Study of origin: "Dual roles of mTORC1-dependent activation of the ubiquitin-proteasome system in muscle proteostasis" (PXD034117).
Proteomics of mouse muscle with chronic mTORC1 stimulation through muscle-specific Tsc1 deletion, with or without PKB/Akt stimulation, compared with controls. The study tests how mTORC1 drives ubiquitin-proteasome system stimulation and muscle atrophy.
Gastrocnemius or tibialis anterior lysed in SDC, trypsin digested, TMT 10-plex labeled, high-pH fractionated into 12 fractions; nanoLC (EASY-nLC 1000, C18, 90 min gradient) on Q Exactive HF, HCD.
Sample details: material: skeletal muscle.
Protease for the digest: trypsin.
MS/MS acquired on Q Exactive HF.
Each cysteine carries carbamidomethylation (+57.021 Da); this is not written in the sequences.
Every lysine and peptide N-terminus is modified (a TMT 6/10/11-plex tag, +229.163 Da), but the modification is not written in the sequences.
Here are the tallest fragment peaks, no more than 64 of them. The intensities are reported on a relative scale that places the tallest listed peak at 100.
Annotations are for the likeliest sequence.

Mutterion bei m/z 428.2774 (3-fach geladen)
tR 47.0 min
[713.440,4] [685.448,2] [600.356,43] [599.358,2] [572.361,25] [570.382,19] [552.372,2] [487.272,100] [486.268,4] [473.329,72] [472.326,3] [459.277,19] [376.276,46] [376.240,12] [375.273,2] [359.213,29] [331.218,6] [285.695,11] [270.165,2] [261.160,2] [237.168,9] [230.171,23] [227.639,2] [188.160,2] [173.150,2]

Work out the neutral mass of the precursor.
The expression (m/z − 1.00728) × 3 evaluates to 1281.810 Da.

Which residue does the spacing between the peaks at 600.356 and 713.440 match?
The two peaks differ by 113.084; this matches leucine or isoleucine (L/I), residue mass 113.084.

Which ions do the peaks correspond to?
  376.276 y1 +K
  473.329 y2 +P
  237.168 y2++
  570.382 y3 +P
  285.695 y3++
  359.213 b1 +E
  487.272 b2 +Q
  600.356 b3 +L
  713.440 b4 +L
  552.372 y3-H2O
  331.218 a1
  459.277 a2
  572.361 a3
  685.448 a4
  230.171 tag ion

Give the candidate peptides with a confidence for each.
1. EQLLPPK (confidence 99%)

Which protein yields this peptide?
Titin (Ttn, A2ASS6), residues 20684 to 20690.